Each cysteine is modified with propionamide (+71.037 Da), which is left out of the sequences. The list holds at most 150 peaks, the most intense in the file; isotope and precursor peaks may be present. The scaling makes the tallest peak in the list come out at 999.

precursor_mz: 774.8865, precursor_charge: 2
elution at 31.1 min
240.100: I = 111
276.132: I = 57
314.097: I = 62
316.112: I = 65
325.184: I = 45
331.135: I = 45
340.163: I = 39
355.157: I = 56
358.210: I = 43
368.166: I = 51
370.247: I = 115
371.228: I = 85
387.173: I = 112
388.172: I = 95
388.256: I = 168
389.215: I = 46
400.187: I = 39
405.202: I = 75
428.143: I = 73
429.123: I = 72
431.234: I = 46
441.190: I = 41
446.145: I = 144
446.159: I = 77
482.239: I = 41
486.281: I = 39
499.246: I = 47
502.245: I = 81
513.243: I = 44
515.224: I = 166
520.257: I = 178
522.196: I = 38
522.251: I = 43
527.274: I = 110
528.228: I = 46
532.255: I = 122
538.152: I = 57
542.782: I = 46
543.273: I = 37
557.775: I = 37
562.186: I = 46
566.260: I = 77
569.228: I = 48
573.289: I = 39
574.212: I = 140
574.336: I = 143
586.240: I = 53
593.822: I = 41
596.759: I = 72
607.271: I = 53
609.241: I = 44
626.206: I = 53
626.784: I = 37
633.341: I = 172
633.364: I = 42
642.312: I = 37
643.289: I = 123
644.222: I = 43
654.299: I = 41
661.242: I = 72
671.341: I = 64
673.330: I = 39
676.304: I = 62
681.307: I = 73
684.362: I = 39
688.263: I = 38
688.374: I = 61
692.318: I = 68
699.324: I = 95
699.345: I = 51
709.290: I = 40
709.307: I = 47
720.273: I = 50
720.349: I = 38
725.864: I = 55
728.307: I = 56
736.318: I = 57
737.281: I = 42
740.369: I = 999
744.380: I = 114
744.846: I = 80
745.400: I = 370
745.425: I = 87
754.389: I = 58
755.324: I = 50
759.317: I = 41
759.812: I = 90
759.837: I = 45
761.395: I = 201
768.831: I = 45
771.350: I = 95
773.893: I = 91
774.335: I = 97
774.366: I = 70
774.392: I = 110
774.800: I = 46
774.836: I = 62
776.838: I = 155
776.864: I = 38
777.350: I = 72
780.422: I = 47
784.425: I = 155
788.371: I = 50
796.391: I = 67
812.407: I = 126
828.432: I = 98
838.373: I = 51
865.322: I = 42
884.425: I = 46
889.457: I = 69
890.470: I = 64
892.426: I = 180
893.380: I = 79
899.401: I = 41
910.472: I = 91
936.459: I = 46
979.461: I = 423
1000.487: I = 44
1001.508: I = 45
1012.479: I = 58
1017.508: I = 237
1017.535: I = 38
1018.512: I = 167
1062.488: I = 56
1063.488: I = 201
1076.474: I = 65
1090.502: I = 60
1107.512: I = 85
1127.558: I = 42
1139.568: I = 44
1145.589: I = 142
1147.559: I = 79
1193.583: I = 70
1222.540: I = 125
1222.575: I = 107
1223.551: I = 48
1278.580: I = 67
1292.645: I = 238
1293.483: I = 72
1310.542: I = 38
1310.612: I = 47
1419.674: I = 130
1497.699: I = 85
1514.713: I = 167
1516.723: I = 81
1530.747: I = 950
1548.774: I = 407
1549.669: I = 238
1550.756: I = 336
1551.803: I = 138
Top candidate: QQFQQQQLQMNK
P(correct): 99%
Lower-ranked matches: none found
Formula: C65H105N21O21S
Precursor error: +4.5 ppm
Matched intensity: 18%
Protein match: Histone deacetylase 4 (HDAC4, P56524)
Residues: 495-506
Organism: Homo sapiens
Observed mass: 1547.758 Da
Residues the ladder does not order: Q9-K12
Interpreted peaks:
| m/z | ion |
|---|---|
| 1292.645 | y10 |
| 1017.508 | y8 |
| 761.395 | y6 |
| 520.257 | y4 |
| 633.341 | y5 |
| 1018.512 | y8 isotope |
| 515.224 | b4-NH3 |
| 1145.589 | y9 |
| 643.289 | b5-NH3 |
| 532.255 | b4 |
| 744.380 | y6-NH3 |
| 387.173 | b3-NH3 |
| 240.100 | b2-NH3 |
| 771.350 | b6-NH3 |
| 502.245 | y4-H2O |
| 889.457 | y7 |
| 1012.479 | b8-NH3 |
| 788.371 | b6 |
| 1000.487 | y8-NH3 |
| 1139.568 | b9-H2O |
| 899.401 | b7-NH3 |
| 573.289 | y9²⁺ |

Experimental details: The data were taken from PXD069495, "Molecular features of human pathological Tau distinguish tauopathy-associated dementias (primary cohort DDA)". Derived from Homo sapiens. Digest: trypsin. Measured on timsTOF Pro.